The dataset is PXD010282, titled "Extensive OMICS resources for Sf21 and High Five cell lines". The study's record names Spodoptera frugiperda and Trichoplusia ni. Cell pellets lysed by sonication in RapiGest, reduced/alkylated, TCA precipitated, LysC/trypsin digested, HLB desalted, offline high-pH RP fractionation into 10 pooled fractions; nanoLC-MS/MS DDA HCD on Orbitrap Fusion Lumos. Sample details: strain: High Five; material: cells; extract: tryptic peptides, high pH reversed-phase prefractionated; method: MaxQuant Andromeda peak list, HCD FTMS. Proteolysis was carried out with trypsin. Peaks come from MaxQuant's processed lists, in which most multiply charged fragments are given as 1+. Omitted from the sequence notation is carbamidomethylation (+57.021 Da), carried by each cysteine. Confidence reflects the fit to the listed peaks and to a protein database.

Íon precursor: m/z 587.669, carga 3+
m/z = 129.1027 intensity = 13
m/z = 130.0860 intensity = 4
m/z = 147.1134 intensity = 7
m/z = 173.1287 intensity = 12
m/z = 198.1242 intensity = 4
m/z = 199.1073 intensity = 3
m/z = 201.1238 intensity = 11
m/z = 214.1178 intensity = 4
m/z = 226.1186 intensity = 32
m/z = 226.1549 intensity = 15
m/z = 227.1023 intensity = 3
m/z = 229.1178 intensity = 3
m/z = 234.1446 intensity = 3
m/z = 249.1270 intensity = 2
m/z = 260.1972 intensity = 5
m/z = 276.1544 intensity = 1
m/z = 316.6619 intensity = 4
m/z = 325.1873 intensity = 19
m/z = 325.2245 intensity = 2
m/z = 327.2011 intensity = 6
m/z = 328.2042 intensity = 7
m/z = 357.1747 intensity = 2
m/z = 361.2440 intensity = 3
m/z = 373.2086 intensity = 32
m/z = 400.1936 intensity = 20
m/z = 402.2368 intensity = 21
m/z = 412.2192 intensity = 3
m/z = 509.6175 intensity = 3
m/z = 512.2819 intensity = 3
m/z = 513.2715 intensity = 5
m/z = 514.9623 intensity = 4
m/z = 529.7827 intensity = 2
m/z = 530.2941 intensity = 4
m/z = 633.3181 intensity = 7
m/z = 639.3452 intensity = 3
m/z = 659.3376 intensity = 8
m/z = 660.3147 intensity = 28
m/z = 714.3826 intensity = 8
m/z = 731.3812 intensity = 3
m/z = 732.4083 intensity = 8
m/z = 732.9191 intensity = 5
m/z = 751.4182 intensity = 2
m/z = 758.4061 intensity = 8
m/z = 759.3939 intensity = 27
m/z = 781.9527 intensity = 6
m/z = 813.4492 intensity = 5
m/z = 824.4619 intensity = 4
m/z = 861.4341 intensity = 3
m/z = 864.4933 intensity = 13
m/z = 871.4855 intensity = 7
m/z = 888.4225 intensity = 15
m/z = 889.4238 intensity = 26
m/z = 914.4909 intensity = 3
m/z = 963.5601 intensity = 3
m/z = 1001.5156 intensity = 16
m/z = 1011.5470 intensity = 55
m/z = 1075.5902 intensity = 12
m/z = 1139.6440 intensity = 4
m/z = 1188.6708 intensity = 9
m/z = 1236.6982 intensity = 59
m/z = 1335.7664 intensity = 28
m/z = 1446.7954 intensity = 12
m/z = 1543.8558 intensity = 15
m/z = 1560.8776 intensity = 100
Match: LSPQVPKPTVNNIPEK
Estimated confidence: 0.99
Other candidates: n/a
Formula: C79H133N21O24
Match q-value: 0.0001
Order not fixed by the main ion series: N11-I13
Identified fragments: 147.11 = y1 | 276.15 = y2 | 373.21 = y3 | 714.38 = y6 | 813.45 = y7 | 914.49 = y8 | 1011.55 = y9 | 1139.64 = y10 | 1236.70 = y11 | 1335.77 = y12 | 732.41 = y13++ | 1560.88 = y14 | 824.46 = y15++ | 201.12 = b2 | 129.10 = y1-H2O | 130.09 = y1-NH3 | 1446.80 = y13-NH3 | 1543.86 = y14-NH3 | 173.13 = a2 | 198.12 = internal PQ-CO | 199.11 = internal PT | 214.12 = internal VN | 226.12 = internal PQ | 226.15 = internal PK | 227.10 = internal PE | 325.19 = internal PQV | 325.22 = internal VPK | 327.20 = internal KPT | 412.22 = internal SPQV | 639.35 = internal PTVNNI